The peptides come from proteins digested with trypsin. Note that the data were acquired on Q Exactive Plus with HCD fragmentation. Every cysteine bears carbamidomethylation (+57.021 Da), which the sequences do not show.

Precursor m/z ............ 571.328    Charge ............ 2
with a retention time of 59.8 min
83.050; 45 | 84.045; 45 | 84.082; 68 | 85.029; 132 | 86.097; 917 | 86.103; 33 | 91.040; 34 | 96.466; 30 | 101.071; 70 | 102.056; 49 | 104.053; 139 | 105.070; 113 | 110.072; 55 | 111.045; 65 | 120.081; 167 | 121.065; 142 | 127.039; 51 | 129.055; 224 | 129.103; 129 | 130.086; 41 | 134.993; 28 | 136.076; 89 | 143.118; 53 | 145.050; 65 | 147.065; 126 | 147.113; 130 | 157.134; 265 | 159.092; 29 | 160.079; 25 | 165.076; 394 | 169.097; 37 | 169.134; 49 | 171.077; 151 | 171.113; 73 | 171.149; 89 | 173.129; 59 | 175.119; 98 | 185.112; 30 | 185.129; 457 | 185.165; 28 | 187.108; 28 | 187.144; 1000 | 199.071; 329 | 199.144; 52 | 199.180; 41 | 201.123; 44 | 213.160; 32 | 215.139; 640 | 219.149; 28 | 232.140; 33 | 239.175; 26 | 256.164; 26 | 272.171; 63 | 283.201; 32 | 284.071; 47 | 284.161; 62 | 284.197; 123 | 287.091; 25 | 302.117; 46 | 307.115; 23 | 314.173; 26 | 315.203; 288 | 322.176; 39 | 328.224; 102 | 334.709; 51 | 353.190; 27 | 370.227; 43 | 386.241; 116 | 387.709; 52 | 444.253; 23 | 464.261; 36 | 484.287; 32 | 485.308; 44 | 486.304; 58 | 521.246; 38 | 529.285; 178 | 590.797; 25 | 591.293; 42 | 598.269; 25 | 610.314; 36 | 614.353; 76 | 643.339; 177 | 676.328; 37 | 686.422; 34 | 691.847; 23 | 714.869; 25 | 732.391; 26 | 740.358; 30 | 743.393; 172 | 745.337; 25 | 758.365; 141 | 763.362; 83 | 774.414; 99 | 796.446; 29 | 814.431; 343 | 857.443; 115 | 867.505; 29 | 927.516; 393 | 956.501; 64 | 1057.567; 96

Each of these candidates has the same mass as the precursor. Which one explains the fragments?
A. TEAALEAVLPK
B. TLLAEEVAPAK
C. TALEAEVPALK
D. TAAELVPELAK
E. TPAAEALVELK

B, sequence TLLAEEVAPAK. Compare the matched b and y ions: 1 for A, 11 for B, 1 for C, 1 for D and 1 for E.

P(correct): 99%
Annotation: imm E-H2O at 84.05, imm K-NH3 at 84.08, imm L/I at 86.10, imm E at 102.06, y1-H2O at 129.10, y1-NH3 at 130.09, internal-VA-CO at 143.12, y1 at 147.11, internal-LA-CO at 157.13, internal-AP at 169.10, internal-VA at 171.11, internal-LA at 185.13, a2 at 187.14, y2-NH3 at 201.12, b2 at 215.14, internal-LAE at 314.17, y3 at 315.20, b3 at 328.22, y4 at 386.24, y9++ at 464.26, y5 at 485.31, y6 at 614.35, y7 at 743.39, y8 at 814.43, y9 at 927.52